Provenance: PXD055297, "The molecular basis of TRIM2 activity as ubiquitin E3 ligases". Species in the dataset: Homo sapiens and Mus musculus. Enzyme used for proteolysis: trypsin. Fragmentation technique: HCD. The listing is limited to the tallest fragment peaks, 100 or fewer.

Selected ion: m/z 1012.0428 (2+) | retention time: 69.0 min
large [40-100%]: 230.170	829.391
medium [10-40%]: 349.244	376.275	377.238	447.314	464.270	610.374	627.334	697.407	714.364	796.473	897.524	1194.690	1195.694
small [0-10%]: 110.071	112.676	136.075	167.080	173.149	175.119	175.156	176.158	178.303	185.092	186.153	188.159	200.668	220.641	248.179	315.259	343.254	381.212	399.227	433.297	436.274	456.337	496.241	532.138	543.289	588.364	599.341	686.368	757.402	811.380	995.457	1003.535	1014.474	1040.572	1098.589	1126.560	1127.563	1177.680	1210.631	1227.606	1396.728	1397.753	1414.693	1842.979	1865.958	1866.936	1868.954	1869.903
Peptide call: [+229.1629]-FSYSDPSITVSYAK[+229.1629]
Confidence: near certain, 99%
Other contenders: none in contention
Modifications: a TMT 6/10/11-plex tag on the N-terminus and a TMT 6/10/11-plex tag on K14
Elemental formula: C88[13C]8H145N17[15N]2O28
Precursor error: -0.3 ppm
Cleavages seen: 11 of 13
From protein: Reelin (Reln, Q60841)
Measured neutral mass: 2022.071 Da
Ions assigned: {"immonium Y": 136.075, "int. PS-H2O": 167.080, "int. PS": 185.092, "tag ion": 230.170, "a1": 349.244, "y1": 376.275, "b1": 377.238, "a2": 436.274, "y2": 447.314, "b2": 464.270, "a3": 599.341, "y3": 610.374, "b3": 627.334, "a4": 686.368, "y4": 697.407, "b4": 714.364, "y5": 796.473, "b5-H2O": 811.380, "b5": 829.391, "y6": 897.524, "b7-H2O": 995.457, "prec-NH3 2+": 1003.535, "b8": 1126.560, "y9": 1194.690, "y9 isotope": 1195.694, "b9": 1227.606}